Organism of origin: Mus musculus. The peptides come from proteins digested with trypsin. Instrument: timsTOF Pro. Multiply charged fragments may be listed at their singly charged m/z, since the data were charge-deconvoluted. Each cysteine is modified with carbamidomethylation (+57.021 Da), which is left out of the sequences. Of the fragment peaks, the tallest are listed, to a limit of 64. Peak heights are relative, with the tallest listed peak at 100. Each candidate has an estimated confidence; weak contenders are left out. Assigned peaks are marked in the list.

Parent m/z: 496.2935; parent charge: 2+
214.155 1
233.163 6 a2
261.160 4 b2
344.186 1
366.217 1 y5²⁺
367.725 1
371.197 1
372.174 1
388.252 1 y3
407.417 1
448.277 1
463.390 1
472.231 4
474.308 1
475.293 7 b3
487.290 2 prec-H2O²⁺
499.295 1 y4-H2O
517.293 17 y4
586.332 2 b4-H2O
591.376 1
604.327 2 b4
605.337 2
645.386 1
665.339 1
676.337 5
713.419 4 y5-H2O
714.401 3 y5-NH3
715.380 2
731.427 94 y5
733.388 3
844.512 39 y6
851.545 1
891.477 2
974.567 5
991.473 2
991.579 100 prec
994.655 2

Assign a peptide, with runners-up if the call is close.
- FLK[hydroxyisobutyryl]EQIK - probable

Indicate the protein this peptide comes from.
Lupus La protein homolog (Ssb, P32067), residues 35 to 41.

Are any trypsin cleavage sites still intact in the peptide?
No site was missed.

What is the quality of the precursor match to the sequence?
Taking 496.2948 as the calculated m/z, the error equals -2.6 ppm.